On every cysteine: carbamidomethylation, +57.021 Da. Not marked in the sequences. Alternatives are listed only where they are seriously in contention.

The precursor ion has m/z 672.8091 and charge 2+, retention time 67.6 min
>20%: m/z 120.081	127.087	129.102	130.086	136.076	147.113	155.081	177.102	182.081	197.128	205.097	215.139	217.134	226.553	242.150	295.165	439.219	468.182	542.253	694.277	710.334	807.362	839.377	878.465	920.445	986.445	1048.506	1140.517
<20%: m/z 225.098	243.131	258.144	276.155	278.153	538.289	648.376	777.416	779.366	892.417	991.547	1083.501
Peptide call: GFGPFEGDVYEK
Probability correct: 99%
Chemical formula: C63H85N13O20; Theoretical neutral mass: 1343.6034 Da; Error: +0.2 ppm; Intensity explained: 56%; Source protein: Glutamine synthetase, type I (Ferpe_1870, H9UEH6); Position in protein: 385-396; Measured neutral mass: 1343.604 Da; Order not fixed by the main ion series: G1-F2, G7-D8
Peak identities: 120.08 = immonium F | 127.09 = internal-GP-CO | 129.10 = y1-H2O | 130.09 = y1-NH3 | 136.08 = immonium Y | 147.11 = y1 | 155.08 = internal-GP | 177.10 = a2 | 205.10 = b2 | 258.14 = y2-H2O | 276.16 = y2 | 439.22 = y3 | 538.29 = y4 | 542.25 = y9(2+) | 710.33 = y6 | 839.38 = y7 | 986.45 = y8 | 1083.50 = y9 | 1140.52 = y10

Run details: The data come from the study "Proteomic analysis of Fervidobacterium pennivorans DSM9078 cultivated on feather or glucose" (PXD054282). The sample was sourced from Fervidobacterium pennivorans DSM 9078. Experimental condition: strain: DSM 9078; genome: CP003260. The proteins underwent trypsin digestion. MS/MS acquired on Orbitrap Exploris 480.